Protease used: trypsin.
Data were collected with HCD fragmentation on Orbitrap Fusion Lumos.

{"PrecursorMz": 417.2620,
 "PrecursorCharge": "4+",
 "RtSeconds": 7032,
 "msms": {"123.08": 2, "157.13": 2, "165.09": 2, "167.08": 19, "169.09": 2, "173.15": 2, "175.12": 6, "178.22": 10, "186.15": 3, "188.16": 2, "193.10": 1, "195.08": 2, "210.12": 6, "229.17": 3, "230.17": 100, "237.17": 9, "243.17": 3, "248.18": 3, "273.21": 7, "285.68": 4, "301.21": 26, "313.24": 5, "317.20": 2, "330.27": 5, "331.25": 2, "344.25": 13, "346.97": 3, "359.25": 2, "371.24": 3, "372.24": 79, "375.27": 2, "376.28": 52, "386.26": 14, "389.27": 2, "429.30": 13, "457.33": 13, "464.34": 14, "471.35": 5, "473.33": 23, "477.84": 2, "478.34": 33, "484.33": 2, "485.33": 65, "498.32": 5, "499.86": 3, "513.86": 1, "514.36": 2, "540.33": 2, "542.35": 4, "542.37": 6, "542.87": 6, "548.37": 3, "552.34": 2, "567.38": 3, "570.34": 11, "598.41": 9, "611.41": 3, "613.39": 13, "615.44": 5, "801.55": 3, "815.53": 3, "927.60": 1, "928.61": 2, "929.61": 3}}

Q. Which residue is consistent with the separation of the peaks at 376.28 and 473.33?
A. For a gap of 97.05, the match is proline (P), with residue mass 97.05.

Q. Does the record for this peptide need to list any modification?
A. Yes, this peptide has a TMT 6/10/11-plex tag on the N-terminus, a TMT 6/10/11-plex tag on K5, phosphorylation on S7 and a TMT 6/10/11-plex tag on K9.

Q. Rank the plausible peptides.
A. {"(tmt)-AAILK(tmt)AS(ph)PK(tmt)": "99%"}

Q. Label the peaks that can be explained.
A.
- 230.17: cleaved tag
- 372.24: b2
- 485.33: b3
- 376.28: y1
- 478.34: b5 2+
- 301.21: b1
- 473.33: y2
- 344.25: a2
- 613.39: y4-H3PO4
- 457.33: a3
- 429.30: internal K(tmt)A
- 598.41: b4
- 237.17: y2 2+
- 273.21: a1
- 542.87: y6-H3PO4 2+ iso1
- 542.37: y6-H3PO4 2+
- 471.35: internal LK(tmt)
- 542.35: y3-H3PO4
- 548.37: b7-H3PO4 2+
- 359.25: y1-NH3
- 514.36: b6 2+ iso1
- 513.86: b6 2+